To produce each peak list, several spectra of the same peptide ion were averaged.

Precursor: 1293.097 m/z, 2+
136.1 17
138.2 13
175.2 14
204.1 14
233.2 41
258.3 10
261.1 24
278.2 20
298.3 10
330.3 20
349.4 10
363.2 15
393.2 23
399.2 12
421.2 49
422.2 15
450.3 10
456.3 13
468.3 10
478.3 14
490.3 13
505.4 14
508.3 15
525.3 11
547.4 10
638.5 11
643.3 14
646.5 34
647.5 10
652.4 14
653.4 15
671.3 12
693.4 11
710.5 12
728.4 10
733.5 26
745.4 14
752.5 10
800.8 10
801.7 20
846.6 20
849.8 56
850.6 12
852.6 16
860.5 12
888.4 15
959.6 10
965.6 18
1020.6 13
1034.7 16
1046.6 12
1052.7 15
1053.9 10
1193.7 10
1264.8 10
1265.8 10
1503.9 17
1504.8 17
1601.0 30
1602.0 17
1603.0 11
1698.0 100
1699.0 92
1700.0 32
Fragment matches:
278.2	y2
349.4	y3
646.5	y6
733.5	y7
846.6	y8
959.6	y9
1046.6	y10
1193.7	y11
1264.8	y12
1503.9	y15
752.5	y15++
1601.0	y16
1698.0	y17
849.8	y17++
638.5	b5
888.4	b7
450.3	a4
860.5	a7
478.3	y4 or b4
136.1	imm(Y)
647.5	y6 isotope
1504.8	y15 isotope
1602.0	y16 isotope
1699.0	y17 isotope
Proposed peptide: GC(+57.02)PYC(+57.02)SYPPPAAAFSLLSPAEAMK [near certain, 99%]
Modified residues: carbamidomethylation on C2 and carbamidomethylation on C5 | Chemical formula: C116H173N27O34S3 | Intensity explained: 48% | Residues whose order the peaks leave open: G1-C5, S6-Y7, P10-A12, P19-E21, M23-K24

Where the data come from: Source organism: Zea mays. The fragmentation method was HCD. Fragment tolerance: 0.5 m/z.